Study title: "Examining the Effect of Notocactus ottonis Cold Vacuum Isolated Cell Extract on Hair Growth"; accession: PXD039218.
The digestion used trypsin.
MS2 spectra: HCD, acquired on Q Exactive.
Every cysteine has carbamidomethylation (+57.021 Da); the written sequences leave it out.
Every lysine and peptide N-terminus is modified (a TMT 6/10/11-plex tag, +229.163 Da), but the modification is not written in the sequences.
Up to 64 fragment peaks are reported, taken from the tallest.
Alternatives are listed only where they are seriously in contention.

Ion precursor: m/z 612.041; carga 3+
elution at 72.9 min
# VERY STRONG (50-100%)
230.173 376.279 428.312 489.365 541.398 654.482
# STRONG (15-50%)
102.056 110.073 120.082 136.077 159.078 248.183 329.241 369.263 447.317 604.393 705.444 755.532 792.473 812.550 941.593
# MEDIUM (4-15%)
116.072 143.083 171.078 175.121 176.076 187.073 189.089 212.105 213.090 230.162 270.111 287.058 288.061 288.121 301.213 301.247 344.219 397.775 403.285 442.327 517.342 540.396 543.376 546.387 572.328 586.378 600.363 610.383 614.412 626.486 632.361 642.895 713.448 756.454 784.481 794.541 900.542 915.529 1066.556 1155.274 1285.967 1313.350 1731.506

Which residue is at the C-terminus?
Lysine, symbol K.

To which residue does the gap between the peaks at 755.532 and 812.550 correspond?
A residue mass of 57.021, that of glycine (G), matches the observed gap of 57.018.

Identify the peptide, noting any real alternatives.
VVLLTGETSTDLK 0.99

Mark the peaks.
376.279 y1 | 489.365 y2 | 604.393 y3 | 705.444 y4 | 792.473 y5 | 329.241 b1 | 428.312 b2 | 541.398 b3 | 654.482 b4 | 755.532 b5 | 812.550 b6 | 941.593 b7 | 586.378 y3-H2O | 344.219 y4-H2O++ | 794.541 b6-H2O | 301.247 a1 | 626.486 a4 | 159.078 internal TG | 171.078 internal TS-H2O | 187.073 internal GE | 189.089 internal TS | 270.111 internal TGE-H2O | 288.121 internal TGE | 102.056 immonium E | 230.173 cleaved tag

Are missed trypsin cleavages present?
There are none.